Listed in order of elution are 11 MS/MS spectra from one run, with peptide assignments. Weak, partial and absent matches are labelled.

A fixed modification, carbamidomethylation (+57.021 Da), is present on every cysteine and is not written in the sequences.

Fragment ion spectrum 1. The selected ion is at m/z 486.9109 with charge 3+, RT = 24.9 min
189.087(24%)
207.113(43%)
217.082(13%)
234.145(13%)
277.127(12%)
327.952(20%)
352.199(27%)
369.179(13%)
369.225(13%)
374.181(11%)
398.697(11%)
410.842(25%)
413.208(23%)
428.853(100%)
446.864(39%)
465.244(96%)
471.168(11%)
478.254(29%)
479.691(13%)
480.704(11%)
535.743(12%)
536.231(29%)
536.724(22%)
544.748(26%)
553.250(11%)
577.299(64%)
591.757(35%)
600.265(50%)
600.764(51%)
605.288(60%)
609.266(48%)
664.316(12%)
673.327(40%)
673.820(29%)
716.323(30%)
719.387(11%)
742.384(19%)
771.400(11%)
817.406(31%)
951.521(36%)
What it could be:
#1 LKEYEAAVEQLK, carrying a calcium ion in place of two protons (+37.947 Da) at an undetermined site 90%
Explained peaks:
398.697	y7^2+
544.748	y9^2+
609.266	y10^2+
673.327	y11^2+
536.231	b9^2+
600.265	b10^2+
535.743	y9-H2O^2+
600.764	y10-NH3^2+
664.316	y11-H2O^2+
591.757	b10-NH3^2+

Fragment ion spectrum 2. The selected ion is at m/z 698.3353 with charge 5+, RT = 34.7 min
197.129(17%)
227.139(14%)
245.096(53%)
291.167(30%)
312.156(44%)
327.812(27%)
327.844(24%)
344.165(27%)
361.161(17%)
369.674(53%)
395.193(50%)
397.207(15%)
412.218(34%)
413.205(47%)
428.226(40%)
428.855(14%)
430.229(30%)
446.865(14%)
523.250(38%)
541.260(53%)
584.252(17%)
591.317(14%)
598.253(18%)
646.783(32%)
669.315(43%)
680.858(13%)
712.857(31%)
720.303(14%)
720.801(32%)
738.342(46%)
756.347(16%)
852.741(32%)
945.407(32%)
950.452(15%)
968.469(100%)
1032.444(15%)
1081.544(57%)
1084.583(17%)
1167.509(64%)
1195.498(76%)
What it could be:
#1 (+26.02)-LGDTQQSIPGNEERFDSYPM(+15.99)VLGAQHFHSGK 40%
Explained peaks:
291.167	y3
428.226	y4
968.469	y9
1081.544	y10
712.857	y13^2+
197.129	b2
312.156	b3
413.205	b4
541.260	b5
669.315	b6
756.347	b7
950.452	y9-H2O
680.858	y13-CH4SO^2+
395.193	b4-H2O
523.250	b5-H2O
738.342	b7-H2O
245.096	internal PM(+15.99)
344.165	internal PM(+15.99)V

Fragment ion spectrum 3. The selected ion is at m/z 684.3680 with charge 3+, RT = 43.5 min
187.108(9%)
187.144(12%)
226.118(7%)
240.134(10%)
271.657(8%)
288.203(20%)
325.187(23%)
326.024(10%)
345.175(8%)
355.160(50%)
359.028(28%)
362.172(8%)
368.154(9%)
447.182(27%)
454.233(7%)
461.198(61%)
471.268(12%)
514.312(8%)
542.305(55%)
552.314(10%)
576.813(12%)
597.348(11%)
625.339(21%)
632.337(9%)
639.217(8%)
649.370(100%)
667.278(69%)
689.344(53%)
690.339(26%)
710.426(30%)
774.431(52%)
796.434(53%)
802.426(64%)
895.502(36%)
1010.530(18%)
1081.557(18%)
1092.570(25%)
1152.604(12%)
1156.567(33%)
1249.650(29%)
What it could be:
#1 (+43.01)-RSISAMLPAADVFPYTIR 75%
Explained peaks:
288.203	y2
552.314	y4
649.370	y5
325.187	y5^2+
796.434	y6
895.502	y7
1010.530	y8
1081.557	y9
1152.604	y10
576.813	y10^2+
1249.650	y11
625.339	y11^2+
689.344	b6
345.175	b6^2+
802.426	b7
1156.567	b11
632.337	y5-NH3
774.431	a7
240.134	internal PAA
355.160	internal PAAD
362.172	internal DVF
454.233	internal PAADV

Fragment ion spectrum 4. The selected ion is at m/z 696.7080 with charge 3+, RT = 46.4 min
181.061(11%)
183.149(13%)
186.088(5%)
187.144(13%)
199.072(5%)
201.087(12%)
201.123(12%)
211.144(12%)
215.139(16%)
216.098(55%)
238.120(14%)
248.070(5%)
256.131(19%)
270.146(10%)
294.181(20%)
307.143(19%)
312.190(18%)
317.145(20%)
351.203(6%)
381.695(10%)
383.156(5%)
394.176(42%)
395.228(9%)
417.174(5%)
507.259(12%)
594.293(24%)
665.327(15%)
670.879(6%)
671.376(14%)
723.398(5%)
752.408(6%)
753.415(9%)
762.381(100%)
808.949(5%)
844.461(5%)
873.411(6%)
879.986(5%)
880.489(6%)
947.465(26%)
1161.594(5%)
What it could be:
#1 TQSPLTLSVTIGQPASISCK 90%
PTMs: only the fixed ones | Residues the ladder does not order: T1-S3, P4-V9, T10-I11, G12-Q13, C19-K20
Explained peaks:
307.143	y2
394.176	y3
507.259	y4
594.293	y5
665.327	y6
762.381	y7
381.695	y7^2+
947.465	y9
1161.594	y11
317.145	b3
873.411	y8-NH3
723.398	b7-H2O
183.149	internal PL-CO
186.088	internal GQ
187.144	internal LT-CO
201.123	internal LS
211.144	internal PL
215.139	internal LT
216.098	internal QS
238.120	internal PAS-H2O
248.070	internal SC
256.131	internal PAS
294.181	internal PLT-H2O
312.190	internal PLT

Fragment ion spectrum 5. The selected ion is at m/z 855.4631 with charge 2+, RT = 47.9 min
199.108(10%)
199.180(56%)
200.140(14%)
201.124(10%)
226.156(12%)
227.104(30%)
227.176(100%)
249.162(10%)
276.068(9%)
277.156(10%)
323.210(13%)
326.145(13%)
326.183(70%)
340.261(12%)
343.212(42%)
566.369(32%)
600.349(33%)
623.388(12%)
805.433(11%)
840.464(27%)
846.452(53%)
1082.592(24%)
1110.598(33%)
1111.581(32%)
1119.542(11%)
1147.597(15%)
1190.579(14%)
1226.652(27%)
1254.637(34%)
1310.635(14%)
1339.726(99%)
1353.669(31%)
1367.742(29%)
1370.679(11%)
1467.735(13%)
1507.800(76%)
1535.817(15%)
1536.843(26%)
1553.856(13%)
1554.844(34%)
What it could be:
#1 LLIYAASNLESGIPAR plus a sodium ion in place of a proton (+21.982 Da), site not determined 35%
Explained peaks:
343.212	y3
600.349	y6
1370.679	y13
227.176	b2
340.261	b3
1110.598	b10
1254.637	b12
1367.742	b13
1535.817	b15
326.183	y3-NH3
1119.542	y11-NH3
1190.579	y12-NH3
1353.669	y13-NH3
199.180	a2
1082.592	a10
1226.652	a12
1339.726	a13
846.452	precursor-H2O^2+
249.162	internal IY-CO
277.156	internal IY

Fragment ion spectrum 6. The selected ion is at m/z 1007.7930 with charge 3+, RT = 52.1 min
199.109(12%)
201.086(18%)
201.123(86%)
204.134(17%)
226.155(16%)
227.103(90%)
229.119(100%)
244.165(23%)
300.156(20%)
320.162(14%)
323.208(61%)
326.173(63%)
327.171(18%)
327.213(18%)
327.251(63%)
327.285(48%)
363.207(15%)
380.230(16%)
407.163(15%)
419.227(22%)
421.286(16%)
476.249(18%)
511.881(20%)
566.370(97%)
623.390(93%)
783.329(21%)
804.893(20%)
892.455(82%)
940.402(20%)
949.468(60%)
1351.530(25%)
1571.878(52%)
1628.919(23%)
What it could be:
#1 VEAEDLGIYYCWQN(+0.98)THFPQTFGGGTK at M+2 45%
#2 VEAEDLGIYYCWQ(+0.98)NTHFPQTFGGGTK at M+2 10%
#3 VEAEDLGIYYCWQNTHFPQTFGGGTK at M+3 5%
Explained peaks (first sequence):
419.227	y5
892.455	y9
229.119	b2
300.156	b3
201.123	a2

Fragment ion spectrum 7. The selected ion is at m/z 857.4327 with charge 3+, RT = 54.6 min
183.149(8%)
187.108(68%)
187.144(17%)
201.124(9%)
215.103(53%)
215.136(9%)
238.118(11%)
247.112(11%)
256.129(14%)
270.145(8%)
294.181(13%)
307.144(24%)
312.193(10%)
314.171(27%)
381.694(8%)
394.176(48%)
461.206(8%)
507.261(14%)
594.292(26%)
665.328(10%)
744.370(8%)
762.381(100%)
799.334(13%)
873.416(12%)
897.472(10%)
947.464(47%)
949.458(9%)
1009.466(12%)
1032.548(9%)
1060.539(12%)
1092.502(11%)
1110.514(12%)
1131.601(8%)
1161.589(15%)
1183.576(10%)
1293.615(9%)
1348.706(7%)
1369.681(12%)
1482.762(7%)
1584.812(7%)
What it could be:
#1 QGFQNTTIEQIASQAGVSPPTVFK and a sodium ion in place of a proton (+21.982 Da), position not fixed by the fragments 25%
#2 ISDTIFPNPMLQEAIRMGFDFK 15%
Explained peaks (first sequence):
294.181	y2
897.472	y17^2+
461.206	b4
873.416	b8-NH3

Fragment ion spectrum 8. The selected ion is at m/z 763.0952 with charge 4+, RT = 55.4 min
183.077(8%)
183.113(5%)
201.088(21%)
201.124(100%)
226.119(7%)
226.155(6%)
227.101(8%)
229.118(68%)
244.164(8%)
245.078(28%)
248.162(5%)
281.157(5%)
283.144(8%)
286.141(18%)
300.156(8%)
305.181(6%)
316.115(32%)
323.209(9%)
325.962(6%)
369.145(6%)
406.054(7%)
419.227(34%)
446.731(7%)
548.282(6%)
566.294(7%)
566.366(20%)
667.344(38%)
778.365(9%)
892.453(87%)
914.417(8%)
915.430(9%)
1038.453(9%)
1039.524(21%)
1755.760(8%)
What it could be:
#1 VEAEDVGVYYCMQQREYPYTFGGGTK at M+2 75%
#2 VEAEDVGVYYCMQQ(+0.98)REYPYTFGGGTK at M+1 5%
#3 VEAEDVGVYYCMQ(+0.98)QREYPYTFGGGTK at M+1 5%
Explained peaks (first sequence):
248.162	y2
305.181	y3
419.227	y5
566.294	y6
667.344	y7
229.118	b2
300.156	b3
548.282	y6-H2O
201.124	a2
183.077	internal EA-H2O
201.088	internal EA
245.078	internal ED
316.115	internal AED

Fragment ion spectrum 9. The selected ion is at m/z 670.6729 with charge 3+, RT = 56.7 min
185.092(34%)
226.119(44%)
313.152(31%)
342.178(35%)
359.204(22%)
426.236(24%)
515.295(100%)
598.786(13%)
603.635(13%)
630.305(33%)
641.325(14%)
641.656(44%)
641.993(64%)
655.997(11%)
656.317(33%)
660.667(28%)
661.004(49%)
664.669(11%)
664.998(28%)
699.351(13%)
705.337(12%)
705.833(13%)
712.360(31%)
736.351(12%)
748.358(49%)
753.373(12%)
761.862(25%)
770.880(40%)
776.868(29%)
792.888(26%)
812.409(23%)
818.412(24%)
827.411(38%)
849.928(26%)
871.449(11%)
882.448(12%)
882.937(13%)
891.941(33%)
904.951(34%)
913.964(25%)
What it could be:
#1 SPQLLVYAATNLADGVPSR and a potassium ion in place of a proton (+37.956 Da), position not fixed by the fragments 40%
Explained peaks:
359.204	y3
515.295	y5
736.351	y14^2+
792.888	y15^2+
185.092	b2
313.152	b3
426.236	b4
342.178	y3-NH3
904.951	y17-NH3^2+
664.669	precursor-H2O^3+
664.998	precursor-NH3^3+

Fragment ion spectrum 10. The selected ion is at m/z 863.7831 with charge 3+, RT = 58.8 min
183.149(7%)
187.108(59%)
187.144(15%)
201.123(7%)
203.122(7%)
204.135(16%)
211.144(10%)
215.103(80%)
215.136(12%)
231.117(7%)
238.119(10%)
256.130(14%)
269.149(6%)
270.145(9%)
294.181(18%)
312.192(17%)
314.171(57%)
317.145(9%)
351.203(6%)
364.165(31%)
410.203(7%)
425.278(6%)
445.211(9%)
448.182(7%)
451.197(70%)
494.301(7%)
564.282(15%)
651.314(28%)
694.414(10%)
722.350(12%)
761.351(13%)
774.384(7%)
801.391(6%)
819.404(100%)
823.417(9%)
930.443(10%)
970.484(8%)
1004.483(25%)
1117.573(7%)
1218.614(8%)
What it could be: no confident match

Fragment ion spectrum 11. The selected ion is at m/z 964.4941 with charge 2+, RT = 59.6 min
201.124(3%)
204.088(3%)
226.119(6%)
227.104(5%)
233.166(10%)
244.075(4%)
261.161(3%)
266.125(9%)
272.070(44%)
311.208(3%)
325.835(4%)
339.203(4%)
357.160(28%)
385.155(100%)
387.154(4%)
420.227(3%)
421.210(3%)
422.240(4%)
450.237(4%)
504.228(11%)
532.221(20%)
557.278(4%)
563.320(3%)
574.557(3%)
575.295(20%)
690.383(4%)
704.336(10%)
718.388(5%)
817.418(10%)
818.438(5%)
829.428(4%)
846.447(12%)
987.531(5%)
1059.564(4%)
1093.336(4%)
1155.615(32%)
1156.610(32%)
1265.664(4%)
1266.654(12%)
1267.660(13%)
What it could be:
#1 CQ(-17.03)LFIQPAGILEHQYK 75%
Explained peaks:
575.295	y4
704.336	y5
817.418	y6
987.531	y8
1155.615	y10
272.070	b2
385.155	b3
532.221	b4
420.227	y3-H2O
421.210	y3-NH3
1265.664	y11-H2O
1266.654	y11-NH3
244.075	a2
357.160	a3
504.228	a4
226.119	internal QP
233.166	internal LF-CO
261.161	internal LF
266.125	internal HQ
339.203	internal IQP
1156.610	y10 isotope
1267.660	y11-NH3 isotope

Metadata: Protease: trypsin. Acquisition: HCD on Q Exactive.